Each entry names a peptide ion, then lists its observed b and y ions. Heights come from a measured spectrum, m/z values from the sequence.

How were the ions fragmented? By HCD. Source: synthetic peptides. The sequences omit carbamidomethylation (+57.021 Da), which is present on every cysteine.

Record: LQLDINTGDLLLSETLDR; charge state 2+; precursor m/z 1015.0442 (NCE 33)
```
175.119 [208] = y1
242.150 [999] = b2
290.146 [59] = y2
355.234 [130] = b3
403.230 [48] = y3
470.261 [381] = b4
504.278 [161] = y4
583.345 [71] = b5
633.320 [95] = y5
697.388 [24] = b6
720.352 [439] = y6
780.417 [13] = y14²⁺
798.436 [22] = b7
833.436 [351] = y7
855.457 [5] = b8
894.473 [5] = y16²⁺
946.520 [254] = y8
970.484 [24] = b9
1059.604 [289] = y9
1083.568 [16] = b10
1174.631 [110] = y10
1196.652 [6] = b11
1231.653 [445] = y11
1332.701 [319] = y12
1446.743 [570] = y13
1559.828 [128] = y14
1674.854 [130] = y15
1787.938 [78] = y16
```

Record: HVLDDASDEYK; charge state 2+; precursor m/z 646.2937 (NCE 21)
```
147.113 [60] = y1
237.135 [999] = b2
310.176 [188] = y2
350.219 [93] = b3
439.219 [72] = y3
465.246 [63] = b4
491.709 [10] = b9²⁺
554.246 [15] = y4
577.764 [22] = y10²⁺
580.273 [95] = b5
641.278 [17] = y5
651.310 [19] = b6
712.315 [93] = y6
738.342 [10] = b7
827.342 [61] = y7
853.369 [73] = b8
942.369 [127] = y8
982.411 [162] = b9
1055.453 [915] = y9
1145.475 [57] = b10
1154.521 [136] = y10
```

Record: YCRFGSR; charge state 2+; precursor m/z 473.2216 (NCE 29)
```
175.119 [999] = y1
311.675 [198] = y5²⁺
319.172 [283] = y3
324.101 [358] = b2
391.690 [247] = y6²⁺
466.241 [716] = y4
480.202 [206] = b3
684.292 [174] = b5
771.324 [326] = b6
```

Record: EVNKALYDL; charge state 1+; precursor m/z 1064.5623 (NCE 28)
```
343.161 [152] = b3
471.256 [320] = b4
542.293 [876] = b5
655.377 [999] = b6
722.408 [238] = y6
818.441 [546] = b7
836.451 [149] = y7
933.468 [523] = b8
```

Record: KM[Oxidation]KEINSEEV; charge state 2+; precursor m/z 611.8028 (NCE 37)
```
118.086 [999] = y1
247.129 [253] = y2
276.138 [552] = b2
404.233 [159] = b3
424.221 [122] = b7²⁺
488.742 [281] = b8²⁺
533.275 [400] = b4
553.263 [308] = b9²⁺
646.359 [269] = b5
760.402 [360] = b6
847.434 [130] = b7
947.468 [144] = y8
976.477 [184] = b8
1105.519 [142] = b9
```